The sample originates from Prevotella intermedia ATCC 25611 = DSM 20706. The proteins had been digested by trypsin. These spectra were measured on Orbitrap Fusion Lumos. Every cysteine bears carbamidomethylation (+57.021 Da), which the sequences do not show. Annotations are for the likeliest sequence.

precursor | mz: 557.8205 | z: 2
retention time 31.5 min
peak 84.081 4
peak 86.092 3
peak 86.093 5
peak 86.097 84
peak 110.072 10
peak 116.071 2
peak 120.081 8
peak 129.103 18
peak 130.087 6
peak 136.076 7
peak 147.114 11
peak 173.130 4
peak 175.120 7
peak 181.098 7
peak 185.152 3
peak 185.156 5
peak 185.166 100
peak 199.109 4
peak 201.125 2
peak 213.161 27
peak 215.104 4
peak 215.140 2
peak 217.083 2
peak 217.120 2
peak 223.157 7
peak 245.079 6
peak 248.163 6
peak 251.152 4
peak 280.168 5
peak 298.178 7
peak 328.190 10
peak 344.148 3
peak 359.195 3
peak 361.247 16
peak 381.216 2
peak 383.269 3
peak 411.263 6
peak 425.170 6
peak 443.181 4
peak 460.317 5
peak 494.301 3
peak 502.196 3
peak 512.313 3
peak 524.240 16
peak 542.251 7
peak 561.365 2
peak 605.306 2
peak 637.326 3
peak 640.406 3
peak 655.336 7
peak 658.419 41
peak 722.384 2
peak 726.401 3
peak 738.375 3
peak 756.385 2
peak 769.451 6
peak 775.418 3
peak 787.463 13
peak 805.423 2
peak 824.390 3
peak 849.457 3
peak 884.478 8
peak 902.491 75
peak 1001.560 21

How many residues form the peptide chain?
The peptide has 10 residues.

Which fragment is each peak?
y1 +K 147.114, y2 +T 248.163, y3 +L 361.247, y4 +V 460.317, y5 +T 561.365, y6 +P 658.419, y7 +E 787.463, y8 +D 902.491, y9 +V 1001.560, b2 +IV 213.161, b3 +D 328.190, b6 +EPT 655.336, y1-H2O 129.103, y1-NH3 130.087, y6-H2O 640.406, y7-H2O 769.451, y8-H2O 884.478, b6-H2O 637.326, a2 185.166, int(TV-CO) 173.130, int(PT-H2O) 181.098, int(PT) 199.109, int(TV) 201.125, int(VD) 215.104, int(LT) 215.140, int(DE-CO) 217.083, int(DE) 245.079, int(PTV-H2O) 280.168, int(PTV) 298.178, int(VDE) 344.148, int(PTVL) 411.263, int(DEPT) 443.181, int(PTVLT) 512.313, imm K-NH3 84.081, imm L/I 86.097

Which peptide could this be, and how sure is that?
IVDEPTVLTK, 99%

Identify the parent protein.
YfhO family protein (CTM58_01005, A0A2M8TS86), residues 426 to 435; the same sequence is also encoded elsewhere (other genes: 13).

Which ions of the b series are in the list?
b2, b3 and b6.

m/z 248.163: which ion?
The identity of the m/z 248.163 peak is y2: the last 2 residues (TK), charge 1+.

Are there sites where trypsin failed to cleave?
Zero missed sites.